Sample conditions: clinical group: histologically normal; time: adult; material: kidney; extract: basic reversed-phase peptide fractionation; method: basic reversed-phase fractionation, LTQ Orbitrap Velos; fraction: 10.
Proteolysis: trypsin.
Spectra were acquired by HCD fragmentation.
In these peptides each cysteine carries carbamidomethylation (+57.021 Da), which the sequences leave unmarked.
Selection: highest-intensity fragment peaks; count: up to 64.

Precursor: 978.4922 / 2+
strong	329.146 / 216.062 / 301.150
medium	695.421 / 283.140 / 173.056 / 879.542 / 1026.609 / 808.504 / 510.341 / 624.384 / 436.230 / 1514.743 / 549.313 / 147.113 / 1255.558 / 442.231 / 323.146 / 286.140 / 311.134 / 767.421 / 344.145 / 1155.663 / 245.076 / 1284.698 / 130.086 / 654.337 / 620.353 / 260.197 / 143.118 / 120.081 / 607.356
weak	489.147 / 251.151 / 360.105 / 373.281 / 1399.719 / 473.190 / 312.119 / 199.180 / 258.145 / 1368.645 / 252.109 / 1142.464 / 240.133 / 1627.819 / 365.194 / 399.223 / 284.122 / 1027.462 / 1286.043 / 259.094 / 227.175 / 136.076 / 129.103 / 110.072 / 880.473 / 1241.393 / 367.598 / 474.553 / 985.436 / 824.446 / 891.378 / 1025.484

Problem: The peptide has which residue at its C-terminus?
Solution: Lysine, symbol K.

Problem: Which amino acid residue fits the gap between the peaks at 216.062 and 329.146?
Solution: A residue mass of 113.084, that of leucine or isoleucine (L/I), matches the observed gap of 113.084.

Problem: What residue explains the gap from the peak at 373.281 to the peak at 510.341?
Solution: For a gap of 137.060, the match is histidine (H), with residue mass 137.059.

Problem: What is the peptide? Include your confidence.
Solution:
* [+43.0058]-DGLLDDEEFALANHLIK	near certain, 99%

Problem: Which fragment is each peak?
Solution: 329.146 b3, 216.062 b2, 301.150 a3, 695.421 y6, 879.542 y8, 1026.609 y9, 808.504 y7, 510.341 y4, 624.384 y5, 436.230 internal-LANH, 1514.743 y13, 147.113 y1, 442.231 b4, 323.146 internal-ANH, 311.134 b3-H2O, 344.145 internal-LDD, 1155.663 y10, 245.076 internal-DE, 1284.698 y11, 130.086 y1-NH3, 260.197 y2, 120.081 F immonium, 607.356 y5-NH3, 489.147 internal-DDEE, 251.151 internal-HL, 360.105 internal-DDE, 373.281 y3, 1399.719 y12, 473.190 internal-LDDE, 199.180 internal-LL-CO, 252.109 internal-NH, 365.194 internal-NHL, 399.223 internal-GLLD, 259.094 internal-EE, 227.175 internal-LL, 129.103 y1-H2O, 110.072 H immonium

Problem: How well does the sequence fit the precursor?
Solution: The calculated m/z comes out at 978.4891, for an error of +3.2 ppm.

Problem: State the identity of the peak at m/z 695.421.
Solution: m/z 695.421 is y6: the last 6 residues (ANHLIK), charge 1+.